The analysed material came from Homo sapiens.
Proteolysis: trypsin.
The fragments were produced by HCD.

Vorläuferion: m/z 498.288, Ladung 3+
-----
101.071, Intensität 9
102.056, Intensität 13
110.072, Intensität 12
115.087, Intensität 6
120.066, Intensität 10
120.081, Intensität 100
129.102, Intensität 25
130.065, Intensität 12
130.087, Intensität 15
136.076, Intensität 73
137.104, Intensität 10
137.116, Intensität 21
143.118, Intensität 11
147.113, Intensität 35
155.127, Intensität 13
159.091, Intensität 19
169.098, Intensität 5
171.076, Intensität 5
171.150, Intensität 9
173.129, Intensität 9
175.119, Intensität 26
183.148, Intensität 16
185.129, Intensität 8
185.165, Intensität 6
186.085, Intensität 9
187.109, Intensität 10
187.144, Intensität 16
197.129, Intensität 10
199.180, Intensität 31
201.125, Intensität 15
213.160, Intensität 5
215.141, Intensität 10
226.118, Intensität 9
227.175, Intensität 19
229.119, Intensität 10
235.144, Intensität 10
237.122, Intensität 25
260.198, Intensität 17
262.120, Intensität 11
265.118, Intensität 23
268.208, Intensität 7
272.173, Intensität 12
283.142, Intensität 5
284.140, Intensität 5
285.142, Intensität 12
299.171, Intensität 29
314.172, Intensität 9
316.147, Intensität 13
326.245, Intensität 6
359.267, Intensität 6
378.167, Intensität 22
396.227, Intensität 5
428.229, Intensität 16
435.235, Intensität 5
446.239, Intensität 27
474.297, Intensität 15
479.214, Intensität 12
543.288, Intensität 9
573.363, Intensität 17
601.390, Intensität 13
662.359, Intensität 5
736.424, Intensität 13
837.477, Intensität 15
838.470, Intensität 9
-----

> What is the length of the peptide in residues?
A total of 13 residues.

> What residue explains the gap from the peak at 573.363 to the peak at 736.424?
The gap equals 163.061 and corresponds to tyrosine (Y), which has a residue mass of 163.063.

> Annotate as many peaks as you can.
147.11: y1, 260.20: y2, 359.27: y3, 474.30: y4, 573.36: y5, 736.42: y6, 837.48: y7, 186.09: b2, 299.17: b3, 446.24: b4, 543.29: b5, 129.10: y1-H2O, 130.09: y1-NH3, 428.23: b4-H2O, 101.07: a1, 185.17: int VI-CO, 187.14: int IT-CO, 197.13: int IT-H2O, 213.16: int VI, 215.14: int IT, 237.12: int TY-CO, 265.12: int TY, 314.17: int VDV, 378.17: int YVD, 479.21: int TYVD, 120.08: immonium F, 136.08: immonium Y

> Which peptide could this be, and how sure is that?
QGIFPITYVDVIK
Match confidence: confident
Lower-ranked matches: n/a

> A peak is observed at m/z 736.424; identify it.
m/z: 736.424 | Ion: y6 | Description: the last 6 residues (YVDVIK), charge 1+

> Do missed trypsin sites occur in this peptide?
Missed sites: 0.